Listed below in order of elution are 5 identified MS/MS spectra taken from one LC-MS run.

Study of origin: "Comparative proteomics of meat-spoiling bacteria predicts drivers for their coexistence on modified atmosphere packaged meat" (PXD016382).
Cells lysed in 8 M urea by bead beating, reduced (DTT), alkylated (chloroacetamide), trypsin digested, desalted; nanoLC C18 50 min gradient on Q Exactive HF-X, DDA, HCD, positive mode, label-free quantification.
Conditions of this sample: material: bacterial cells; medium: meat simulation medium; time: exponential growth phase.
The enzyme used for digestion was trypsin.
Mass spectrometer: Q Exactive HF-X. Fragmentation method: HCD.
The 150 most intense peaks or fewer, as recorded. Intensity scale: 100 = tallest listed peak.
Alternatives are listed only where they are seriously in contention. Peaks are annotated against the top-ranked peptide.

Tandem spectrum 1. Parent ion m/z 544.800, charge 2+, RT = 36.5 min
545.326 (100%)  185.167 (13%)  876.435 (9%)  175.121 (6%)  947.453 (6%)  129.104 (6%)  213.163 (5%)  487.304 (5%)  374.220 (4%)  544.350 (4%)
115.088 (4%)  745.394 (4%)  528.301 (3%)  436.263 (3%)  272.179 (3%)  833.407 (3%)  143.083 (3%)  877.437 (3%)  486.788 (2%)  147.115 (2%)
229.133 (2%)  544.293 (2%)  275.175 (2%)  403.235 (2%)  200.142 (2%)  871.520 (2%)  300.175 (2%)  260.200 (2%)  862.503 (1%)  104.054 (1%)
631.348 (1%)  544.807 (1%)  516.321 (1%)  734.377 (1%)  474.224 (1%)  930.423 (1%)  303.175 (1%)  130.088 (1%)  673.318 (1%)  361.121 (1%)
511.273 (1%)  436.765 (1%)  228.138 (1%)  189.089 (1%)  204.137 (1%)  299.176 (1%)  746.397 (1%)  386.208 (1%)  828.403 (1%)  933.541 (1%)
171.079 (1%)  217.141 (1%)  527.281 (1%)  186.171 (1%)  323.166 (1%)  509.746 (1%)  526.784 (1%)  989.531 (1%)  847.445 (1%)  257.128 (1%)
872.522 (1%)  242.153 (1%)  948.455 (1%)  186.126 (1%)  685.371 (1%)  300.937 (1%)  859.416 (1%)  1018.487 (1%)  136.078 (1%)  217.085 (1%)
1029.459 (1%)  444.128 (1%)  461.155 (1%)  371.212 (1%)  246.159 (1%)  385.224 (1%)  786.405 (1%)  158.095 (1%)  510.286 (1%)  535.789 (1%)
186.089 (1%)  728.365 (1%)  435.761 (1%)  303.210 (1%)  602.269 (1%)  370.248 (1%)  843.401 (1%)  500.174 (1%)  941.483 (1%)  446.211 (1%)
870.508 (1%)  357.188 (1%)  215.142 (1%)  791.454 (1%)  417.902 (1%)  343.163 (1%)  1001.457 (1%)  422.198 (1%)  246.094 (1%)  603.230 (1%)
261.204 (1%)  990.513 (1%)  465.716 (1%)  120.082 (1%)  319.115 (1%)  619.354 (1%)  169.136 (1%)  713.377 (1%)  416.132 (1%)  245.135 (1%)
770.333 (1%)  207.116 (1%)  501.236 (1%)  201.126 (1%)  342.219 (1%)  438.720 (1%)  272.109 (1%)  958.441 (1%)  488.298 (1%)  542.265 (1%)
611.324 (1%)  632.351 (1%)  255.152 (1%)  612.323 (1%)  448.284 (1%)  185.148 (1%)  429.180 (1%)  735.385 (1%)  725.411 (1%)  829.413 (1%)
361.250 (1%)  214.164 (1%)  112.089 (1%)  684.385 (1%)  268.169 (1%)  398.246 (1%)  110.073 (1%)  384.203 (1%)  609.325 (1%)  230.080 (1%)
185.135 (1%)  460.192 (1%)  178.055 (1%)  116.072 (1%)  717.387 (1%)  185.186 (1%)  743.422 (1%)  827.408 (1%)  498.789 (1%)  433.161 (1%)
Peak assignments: 185.167: a2, 876.435: y8, 129.104: y1-H2O, 213.163: b2, 745.394: y7, 877.437: y8 M+1, 147.115: y1, 275.175: y3, 403.235: y4, 104.054: Imm-M, 631.348: y6, 516.321: y5, 130.088: y1-NH3, 361.121: int. MND, 204.137: y2, 746.397: y7 M+1, 386.208: y4-NH3, 257.128: int. QAG, 186.126: y2-H2O, 859.416: y8-NH3, 385.224: y4-H2O, 535.789: precursor-H2O^2, 728.365: y7-NH3, 343.163: int. NDI, 438.720: y8^2, 632.351: y6 M+1, 214.164: b2 M+1
Top candidate: VIMNDIQAGK
Match confidence: 99%
Other possibilities: -

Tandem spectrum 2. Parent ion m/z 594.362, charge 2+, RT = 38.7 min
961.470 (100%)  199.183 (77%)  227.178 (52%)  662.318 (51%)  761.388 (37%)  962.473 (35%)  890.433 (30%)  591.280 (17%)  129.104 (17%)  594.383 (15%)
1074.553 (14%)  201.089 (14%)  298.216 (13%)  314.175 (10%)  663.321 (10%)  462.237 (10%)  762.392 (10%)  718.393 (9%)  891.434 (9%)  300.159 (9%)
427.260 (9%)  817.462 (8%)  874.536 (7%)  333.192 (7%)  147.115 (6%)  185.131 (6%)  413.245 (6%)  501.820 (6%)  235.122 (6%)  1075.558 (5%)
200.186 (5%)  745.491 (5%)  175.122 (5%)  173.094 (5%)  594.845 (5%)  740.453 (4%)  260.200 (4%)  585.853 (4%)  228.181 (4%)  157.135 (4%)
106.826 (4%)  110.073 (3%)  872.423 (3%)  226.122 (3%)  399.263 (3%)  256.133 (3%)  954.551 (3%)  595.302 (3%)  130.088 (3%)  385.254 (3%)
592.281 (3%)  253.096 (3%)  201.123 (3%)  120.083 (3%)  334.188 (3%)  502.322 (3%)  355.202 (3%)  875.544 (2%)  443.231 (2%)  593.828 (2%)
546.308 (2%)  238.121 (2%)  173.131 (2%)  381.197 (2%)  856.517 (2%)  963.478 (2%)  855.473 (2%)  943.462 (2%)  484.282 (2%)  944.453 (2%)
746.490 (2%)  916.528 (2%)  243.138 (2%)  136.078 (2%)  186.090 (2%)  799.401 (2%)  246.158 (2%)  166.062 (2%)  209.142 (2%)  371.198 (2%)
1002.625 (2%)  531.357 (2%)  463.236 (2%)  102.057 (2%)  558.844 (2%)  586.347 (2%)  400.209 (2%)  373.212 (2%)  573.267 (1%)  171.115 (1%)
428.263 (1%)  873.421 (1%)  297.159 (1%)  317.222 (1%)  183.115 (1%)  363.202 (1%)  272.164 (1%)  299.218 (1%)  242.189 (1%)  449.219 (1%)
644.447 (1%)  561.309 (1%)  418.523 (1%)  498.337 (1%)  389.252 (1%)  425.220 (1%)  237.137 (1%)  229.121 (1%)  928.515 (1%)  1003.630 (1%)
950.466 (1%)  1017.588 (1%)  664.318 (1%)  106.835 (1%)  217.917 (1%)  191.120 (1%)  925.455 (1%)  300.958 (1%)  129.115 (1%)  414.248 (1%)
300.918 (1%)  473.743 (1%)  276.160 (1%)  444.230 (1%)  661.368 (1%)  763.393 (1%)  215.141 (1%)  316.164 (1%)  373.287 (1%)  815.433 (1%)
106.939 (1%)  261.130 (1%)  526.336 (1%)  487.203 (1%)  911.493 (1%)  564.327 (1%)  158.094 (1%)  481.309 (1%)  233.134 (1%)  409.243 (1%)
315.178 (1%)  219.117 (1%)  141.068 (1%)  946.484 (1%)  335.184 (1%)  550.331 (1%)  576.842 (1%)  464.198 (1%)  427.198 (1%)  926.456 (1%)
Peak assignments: 129.104: y1-H2O, 874.536: y8, 147.115: y1, 501.820: y9^2, 745.491: y7, 260.200: y2, 585.853: precursor-NH3^2, 130.088: y1-NH3, 502.322: y9^2 M+1, 875.544: y8 M+1, 443.231: b4, 856.517: y8-H2O, 746.490: y7 M+1, 186.090: b2, 1002.625: y9, 531.357: y5, 102.057: Imm-E, 558.844: y10^2, 297.159: b3-NH3, 242.189: y2-H2O, 644.447: y6, 425.220: b4-H2O, 928.515: b9, 1003.630: y9 M+1, 444.230: b4 M+1, 373.287: y3, 815.433: b8, 911.493: b9-NH3, 158.094: a2, 550.331: y10-NH3^2
Top candidate: ANKETISAIIK
Match confidence: 90%
Other possibilities: -
Further peaks fit a co-eluting peptide: ILAEVAEESAR, 2+, precursor 594.33. Ions: 175.122: y1, 227.178: b2, 246.158: y2, 298.216: b3, 333.192: y3, 427.260: b4, 462.237: y4, 591.280: y5, 662.318: y6, 761.388: y7, 890.433: y8, 961.470: y9, 1074.553: y10

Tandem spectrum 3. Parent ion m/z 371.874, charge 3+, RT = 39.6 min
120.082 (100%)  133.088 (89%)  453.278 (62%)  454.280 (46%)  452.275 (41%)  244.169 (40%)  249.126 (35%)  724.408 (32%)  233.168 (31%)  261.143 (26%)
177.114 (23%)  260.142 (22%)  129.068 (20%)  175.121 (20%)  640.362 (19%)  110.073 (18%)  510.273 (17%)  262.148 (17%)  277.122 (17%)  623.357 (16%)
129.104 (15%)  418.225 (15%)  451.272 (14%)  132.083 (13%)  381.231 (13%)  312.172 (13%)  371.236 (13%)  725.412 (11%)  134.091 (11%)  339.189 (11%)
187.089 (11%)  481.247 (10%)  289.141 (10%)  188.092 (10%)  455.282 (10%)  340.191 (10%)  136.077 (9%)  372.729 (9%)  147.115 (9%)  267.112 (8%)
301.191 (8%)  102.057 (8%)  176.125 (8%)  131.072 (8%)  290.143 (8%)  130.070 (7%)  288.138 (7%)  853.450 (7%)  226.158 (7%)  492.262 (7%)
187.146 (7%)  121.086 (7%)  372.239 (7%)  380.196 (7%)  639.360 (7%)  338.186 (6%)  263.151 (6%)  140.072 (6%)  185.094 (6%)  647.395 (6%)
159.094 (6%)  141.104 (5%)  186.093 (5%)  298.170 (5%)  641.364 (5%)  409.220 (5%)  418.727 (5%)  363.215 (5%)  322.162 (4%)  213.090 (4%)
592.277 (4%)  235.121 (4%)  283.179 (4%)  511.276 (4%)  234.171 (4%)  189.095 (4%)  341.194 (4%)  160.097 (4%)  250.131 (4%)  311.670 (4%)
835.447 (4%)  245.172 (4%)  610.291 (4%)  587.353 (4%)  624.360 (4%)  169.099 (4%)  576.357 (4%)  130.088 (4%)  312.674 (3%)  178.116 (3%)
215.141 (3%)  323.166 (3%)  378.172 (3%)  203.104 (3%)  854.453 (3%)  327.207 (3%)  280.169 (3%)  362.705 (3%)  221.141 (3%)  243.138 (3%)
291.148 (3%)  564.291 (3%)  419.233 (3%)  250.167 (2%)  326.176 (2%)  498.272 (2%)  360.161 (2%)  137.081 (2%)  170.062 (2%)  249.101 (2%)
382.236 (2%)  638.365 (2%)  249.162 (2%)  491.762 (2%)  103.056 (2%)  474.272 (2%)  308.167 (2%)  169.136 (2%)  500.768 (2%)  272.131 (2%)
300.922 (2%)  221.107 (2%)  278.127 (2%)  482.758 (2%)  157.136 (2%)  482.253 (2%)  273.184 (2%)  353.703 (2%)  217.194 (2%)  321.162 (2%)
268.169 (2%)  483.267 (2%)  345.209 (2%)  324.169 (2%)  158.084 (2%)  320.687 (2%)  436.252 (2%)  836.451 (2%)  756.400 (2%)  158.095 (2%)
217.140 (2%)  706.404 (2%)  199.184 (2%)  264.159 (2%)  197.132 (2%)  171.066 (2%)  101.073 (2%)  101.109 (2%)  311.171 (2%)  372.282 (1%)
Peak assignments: 120.082: Imm-F, 244.169: y2, 724.408: y6, 233.168: a2, 110.073: Imm-H, 510.273: y4, 623.357: y5, 129.104: y1-H2O, 418.225: y7-H2O^2, 381.231: y3, 725.412: y6 M+1, 481.247: int. TLEH, 147.115: y1, 102.057: Imm-E, 853.450: y7, 226.158: y2-H2O, 492.262: y4-H2O, 121.086: Imm-F M+1, 380.196: int. LEH, 418.727: y7-H2O^2 M+1, 363.215: y3-H2O, 511.276: y4 M+1, 234.171: a2 M+1, 835.447: y7-H2O, 245.172: y2 M+1, 624.360: y5 M+1, 130.088: y1-NH3, 378.172: int. FET, 854.453: y7 M+1, 362.705: y6^2, 360.161: int. FET-H2O, 382.236: y3 M+1, 491.762: y8-H2O^2, 500.768: y8^2, 482.253: int. TLEH M+1, 353.703: y6-H2O^2, 836.451: y7-H2O M+1, 706.404: y6-H2O, 101.109: Imm-K
Top candidate: LFETLEHPK
Match confidence: 99%
Other possibilities: -

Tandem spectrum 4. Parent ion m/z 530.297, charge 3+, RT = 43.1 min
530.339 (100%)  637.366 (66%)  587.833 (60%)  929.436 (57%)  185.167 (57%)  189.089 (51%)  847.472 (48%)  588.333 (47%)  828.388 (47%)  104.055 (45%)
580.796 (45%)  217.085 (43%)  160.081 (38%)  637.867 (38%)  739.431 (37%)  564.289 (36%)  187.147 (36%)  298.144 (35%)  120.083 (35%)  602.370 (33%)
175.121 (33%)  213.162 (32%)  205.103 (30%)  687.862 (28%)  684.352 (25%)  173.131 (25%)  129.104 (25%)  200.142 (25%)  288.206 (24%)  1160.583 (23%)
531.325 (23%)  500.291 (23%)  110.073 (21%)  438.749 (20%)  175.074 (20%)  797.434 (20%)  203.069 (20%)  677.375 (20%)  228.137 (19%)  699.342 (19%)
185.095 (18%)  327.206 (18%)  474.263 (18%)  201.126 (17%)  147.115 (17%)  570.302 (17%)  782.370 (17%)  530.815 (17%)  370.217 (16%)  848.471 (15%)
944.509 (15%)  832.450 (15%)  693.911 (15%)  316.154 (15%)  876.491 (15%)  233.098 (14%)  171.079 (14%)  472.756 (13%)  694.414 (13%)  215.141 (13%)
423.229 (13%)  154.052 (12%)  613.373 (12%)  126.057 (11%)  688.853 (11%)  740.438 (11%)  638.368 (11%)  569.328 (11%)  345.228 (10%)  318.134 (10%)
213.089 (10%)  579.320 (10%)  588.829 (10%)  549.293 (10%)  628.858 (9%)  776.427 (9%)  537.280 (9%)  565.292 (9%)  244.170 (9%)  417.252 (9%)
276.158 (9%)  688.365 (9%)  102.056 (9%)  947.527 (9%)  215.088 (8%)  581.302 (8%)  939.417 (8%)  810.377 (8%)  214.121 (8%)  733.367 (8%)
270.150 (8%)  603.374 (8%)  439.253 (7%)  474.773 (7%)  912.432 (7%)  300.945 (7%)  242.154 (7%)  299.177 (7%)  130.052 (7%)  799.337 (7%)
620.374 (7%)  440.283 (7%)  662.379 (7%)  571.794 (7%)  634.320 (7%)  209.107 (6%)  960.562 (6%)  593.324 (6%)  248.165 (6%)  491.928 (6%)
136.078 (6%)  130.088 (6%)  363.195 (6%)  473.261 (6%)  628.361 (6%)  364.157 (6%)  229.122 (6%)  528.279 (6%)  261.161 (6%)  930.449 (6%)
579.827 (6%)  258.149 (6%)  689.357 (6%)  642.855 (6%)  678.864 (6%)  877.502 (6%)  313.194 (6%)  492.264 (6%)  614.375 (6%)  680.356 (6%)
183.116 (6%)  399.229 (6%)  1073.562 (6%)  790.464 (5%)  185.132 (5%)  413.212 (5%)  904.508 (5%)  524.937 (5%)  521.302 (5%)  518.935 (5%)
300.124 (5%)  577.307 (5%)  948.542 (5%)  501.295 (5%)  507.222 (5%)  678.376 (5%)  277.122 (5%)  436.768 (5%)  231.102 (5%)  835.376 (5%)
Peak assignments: 637.366: y12^2, 587.833: y11^2, 588.333: y11^2 M+1, 637.867: y12^2 M+1, 739.431: y7, 298.144: b3-H2O, 602.370: y6, 175.121: y1, 288.206: y2, 110.073: Imm-H, 438.749: y8^2, 175.074: a2, 203.069: b2, 327.206: int. LVN, 370.217: y7^2, 693.911: y13^2, 316.154: b3, 876.491: y8, 694.414: y13^2 M+1, 740.438: y7 M+1, 638.368: y12^2 M+2, 579.320: y11-NH3^2, 628.858: y12-NH3^2, 947.527: y9, 603.374: y6 M+1, 439.253: y8^2 M+1, 299.177: int. NLA, 628.361: y12-H2O^2, 579.827: y11-NH3^2 M+1, 258.149: int. ASV, 877.502: y8 M+1
Top candidate: DSLVNLAHHGASVIR
Match confidence: 99%
Other possibilities: -
Further peaks fit a co-eluting peptide: MTEEFFEK, 2+, precursor 530.74. Ions: 147.115: y1, 233.098: b2, 276.158: y2, 423.229: y3, 570.302: y4, 699.342: y5, 828.388: y6, 929.436: y7

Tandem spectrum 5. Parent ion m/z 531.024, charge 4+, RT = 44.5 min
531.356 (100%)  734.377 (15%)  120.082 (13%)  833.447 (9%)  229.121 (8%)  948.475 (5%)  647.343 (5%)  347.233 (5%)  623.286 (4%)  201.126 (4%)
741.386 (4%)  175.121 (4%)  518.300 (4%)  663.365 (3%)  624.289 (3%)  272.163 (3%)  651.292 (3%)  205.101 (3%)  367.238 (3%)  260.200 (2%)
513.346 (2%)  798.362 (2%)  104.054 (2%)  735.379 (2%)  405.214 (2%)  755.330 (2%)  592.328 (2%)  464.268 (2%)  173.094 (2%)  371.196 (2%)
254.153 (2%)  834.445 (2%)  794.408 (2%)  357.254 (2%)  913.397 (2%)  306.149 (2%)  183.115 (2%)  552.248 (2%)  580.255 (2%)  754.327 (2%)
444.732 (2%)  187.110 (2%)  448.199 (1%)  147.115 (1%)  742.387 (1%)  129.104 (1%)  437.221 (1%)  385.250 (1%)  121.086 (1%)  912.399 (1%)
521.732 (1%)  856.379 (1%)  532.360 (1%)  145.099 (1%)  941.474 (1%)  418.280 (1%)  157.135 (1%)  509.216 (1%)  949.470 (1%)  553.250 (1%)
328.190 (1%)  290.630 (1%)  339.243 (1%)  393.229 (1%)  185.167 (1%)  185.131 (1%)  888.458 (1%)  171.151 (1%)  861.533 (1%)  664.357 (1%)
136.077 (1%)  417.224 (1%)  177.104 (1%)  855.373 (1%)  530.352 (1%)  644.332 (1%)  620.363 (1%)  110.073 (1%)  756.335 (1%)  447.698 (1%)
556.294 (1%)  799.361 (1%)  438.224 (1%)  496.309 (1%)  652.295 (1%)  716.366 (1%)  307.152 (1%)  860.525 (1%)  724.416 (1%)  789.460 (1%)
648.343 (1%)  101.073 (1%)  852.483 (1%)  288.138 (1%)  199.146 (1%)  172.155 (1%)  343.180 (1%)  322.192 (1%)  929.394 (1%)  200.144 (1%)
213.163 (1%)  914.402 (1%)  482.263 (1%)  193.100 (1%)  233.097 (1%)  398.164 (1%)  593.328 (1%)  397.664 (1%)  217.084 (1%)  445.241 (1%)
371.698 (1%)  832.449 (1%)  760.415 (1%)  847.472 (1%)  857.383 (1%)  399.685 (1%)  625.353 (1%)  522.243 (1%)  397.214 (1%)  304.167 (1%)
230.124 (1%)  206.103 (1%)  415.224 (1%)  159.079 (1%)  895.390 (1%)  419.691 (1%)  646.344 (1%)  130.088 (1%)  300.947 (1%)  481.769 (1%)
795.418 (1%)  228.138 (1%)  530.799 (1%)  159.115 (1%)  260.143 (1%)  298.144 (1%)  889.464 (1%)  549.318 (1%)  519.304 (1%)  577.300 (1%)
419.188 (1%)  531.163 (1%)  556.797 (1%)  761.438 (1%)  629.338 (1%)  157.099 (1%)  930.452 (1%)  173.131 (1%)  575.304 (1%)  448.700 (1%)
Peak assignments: 175.121: y1, 104.054: Imm-M, 371.196: y9^3, 794.408: b8, 157.135: a2, 185.131: b2, 620.363: b6, 110.073: Imm-H, 556.294: y9^2, 496.309: y4, 724.416: y6, 101.073: Imm-Q, 852.483: y7, 322.192: b3, 482.263: y8-NH3^2, 625.353: y5, 304.167: y5-H2O^2, 481.769: y8-H2O^2, 795.418: b8 M+1, 549.318: b5, 556.797: y9^2 M+1
Top candidate: IAHINASSSEMQQVEHALR
Match confidence: 90%
Other possibilities: -
Further peaks fit a co-eluting peptide: LDVSELTER, 2+, precursor 531.29. Ions: 229.121: b2, 328.190: b3, 405.214: y3, 415.224: b4, 518.300: y4, 647.343: y5, 734.377: y6, 833.447: y7, 948.475: y8